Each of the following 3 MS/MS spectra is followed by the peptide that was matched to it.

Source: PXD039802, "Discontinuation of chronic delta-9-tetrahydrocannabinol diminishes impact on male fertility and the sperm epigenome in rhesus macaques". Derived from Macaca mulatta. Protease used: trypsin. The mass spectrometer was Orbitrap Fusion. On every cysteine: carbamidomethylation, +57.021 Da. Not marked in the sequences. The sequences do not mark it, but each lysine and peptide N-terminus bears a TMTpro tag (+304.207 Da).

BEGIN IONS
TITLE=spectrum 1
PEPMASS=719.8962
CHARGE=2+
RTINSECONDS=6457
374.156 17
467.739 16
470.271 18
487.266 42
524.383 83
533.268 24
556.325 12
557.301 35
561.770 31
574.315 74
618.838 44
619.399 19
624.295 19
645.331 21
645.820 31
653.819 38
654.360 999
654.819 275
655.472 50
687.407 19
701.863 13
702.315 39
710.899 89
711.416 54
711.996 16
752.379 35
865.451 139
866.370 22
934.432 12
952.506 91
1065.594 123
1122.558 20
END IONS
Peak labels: 470.271 (y(5)-NH3+), 556.325 (y(6)-H2O+), 557.301 (y(6)-NH3+), 574.315 (y(6)+), 687.407 (y(7)+), 710.899 (precursor-H2O++), 752.379 (b(4)+), 865.451 (b(5)+), 952.506 (b(6)+), 1065.594 (b(7)+)
Likeliest peptide: DGFQLSLGNAL (prob. 90%)
Intensity explained: 25%; Bonds covered: 4 of 10

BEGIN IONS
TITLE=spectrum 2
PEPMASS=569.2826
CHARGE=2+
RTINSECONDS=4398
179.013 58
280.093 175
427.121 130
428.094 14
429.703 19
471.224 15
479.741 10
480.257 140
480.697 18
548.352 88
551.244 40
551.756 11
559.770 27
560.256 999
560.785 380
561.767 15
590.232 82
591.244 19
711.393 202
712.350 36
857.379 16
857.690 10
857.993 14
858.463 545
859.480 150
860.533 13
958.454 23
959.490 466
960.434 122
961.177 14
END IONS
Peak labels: 280.093 (y(2)+), 548.352 (b(3)+), 560.256 (precursor-H2O++), 560.785 (precursor-NH3++), 590.232 (y(4)+), 591.244 (y(4)+ isotope), 711.393 (b(4)+), 858.463 (b(5)+), 859.480 (b(5)+ isotope), 959.490 (b(6)+)
Likeliest peptide: GSVYFTC (prob. 95%)
Intensity explained: 81%; Bonds covered: 4 of 6

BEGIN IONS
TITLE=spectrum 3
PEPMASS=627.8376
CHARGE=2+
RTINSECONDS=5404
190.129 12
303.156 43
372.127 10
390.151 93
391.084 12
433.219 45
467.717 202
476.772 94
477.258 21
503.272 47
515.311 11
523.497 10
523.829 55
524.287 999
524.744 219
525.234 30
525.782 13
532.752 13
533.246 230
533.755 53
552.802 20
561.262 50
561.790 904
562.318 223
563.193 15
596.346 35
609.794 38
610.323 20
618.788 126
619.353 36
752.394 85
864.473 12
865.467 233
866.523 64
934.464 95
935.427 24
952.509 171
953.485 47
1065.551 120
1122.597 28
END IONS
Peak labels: 303.156 (y(3)+), 477.258 (b(2)+), 503.272 (y(5)+), 596.346 (a(3)+), 752.394 (b(4)+), 865.467 (b(5)+), 934.464 (b(6)-H2O+), 952.509 (b(6)+), 1065.551 (b(7)+), 1122.597 (b(8)+)
Likeliest peptide: DGFQLSLGN (prob. 99%)
Intensity explained: 19%; Bonds covered: 6 of 8